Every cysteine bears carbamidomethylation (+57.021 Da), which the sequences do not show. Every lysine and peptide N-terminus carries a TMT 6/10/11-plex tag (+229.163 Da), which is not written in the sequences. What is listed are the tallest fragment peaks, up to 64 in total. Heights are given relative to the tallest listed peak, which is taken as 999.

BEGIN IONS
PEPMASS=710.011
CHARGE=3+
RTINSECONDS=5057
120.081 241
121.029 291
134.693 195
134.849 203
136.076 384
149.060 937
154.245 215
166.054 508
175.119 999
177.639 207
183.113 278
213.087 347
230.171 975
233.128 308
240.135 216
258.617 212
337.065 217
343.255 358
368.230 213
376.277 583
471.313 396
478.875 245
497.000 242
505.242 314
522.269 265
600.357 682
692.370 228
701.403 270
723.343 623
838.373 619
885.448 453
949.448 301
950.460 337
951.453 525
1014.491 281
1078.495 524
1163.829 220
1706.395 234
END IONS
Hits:
1. IQEM[Oxidation]SDEVLDSNPYSR, very strong
Theoretical neutral mass: 2126.9993 Da
Share of listed intensity explained: 55%
Source protein: Ubiquitin-like modifier-activating enzyme 5 (Uba5, Q8VE47)
Location: 38-53
Order not shown by the fragments: M4-D6, S11-N12, P13-S15
Peaks accounted for: y(1) (175.119); intact tag (230.171); b(3) (600.357); y(6) (723.343); y(7) (838.373); y(8) (951.453); b(7) (1078.495); b(6)-CH4SO (885.448); b(2) (471.313); imm(Y) (136.076); b(1) (343.255); b(6) 13C (950.460); y(4)-NH3 (505.242); b(6) (949.448); b(7)-CH4SO (1014.491); y(4) (522.269)

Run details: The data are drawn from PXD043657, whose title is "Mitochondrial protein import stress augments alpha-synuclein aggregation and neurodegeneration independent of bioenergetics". Sample species: Mus musculus. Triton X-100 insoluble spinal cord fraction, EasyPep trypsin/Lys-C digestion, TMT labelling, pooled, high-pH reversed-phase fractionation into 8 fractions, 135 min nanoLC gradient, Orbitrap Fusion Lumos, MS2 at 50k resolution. Sample details: material: spinal cord, Triton X-100 insoluble fraction; extract: 0.5% Triton X-100 insoluble fraction. Digestion was done with trypsin. For these measurements the instrument was Orbitrap Fusion Lumos.